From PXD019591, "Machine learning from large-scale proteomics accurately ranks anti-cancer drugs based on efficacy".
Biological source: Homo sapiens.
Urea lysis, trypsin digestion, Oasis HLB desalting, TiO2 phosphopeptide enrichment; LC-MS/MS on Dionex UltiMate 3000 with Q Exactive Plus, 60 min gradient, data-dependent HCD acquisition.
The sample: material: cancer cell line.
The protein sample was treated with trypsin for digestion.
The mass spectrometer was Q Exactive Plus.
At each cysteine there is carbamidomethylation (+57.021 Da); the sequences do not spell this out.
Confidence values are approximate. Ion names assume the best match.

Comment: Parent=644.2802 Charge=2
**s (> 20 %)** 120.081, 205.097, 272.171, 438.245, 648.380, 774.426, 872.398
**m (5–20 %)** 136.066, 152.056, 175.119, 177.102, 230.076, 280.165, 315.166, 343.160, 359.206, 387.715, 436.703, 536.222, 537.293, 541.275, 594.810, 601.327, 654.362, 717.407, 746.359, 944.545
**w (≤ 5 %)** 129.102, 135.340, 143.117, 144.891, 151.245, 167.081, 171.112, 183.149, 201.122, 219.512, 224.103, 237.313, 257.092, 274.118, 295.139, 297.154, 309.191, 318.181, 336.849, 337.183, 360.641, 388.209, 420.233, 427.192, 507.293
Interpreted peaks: 120.081 = immonium F, 143.117 = GL-CO internal, 171.112 = GL internal, 175.119 = y_1, 177.102 = a_2, 205.097 = b_2, 272.171 = y_2, 318.181 = b_3, 436.703 = y_8-H3PO4^2, 438.245 = y_4-H3PO4, 536.222 = y_4, 541.275 = b_6-H3PO4, 648.380 = y_6-H3PO4, 654.362 = b_7-H3PO4, 746.359 = y_6, 872.398 = y_8-H3PO4
Best hit: FGLGS[+79.9663]PLPS[+79.9663]PR, probability 99%
Modifications: phosphorylation on S5 and phosphorylation on S9
Elemental formula: C52H84N14O20P2
Bond coverage: 6 of 10
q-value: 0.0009
Protein match: Nuclear factor of activated T-cells, cytoplasmic 4 (NFATC4, Q14934)
Position in protein: 209-219
Organism: Homo sapiens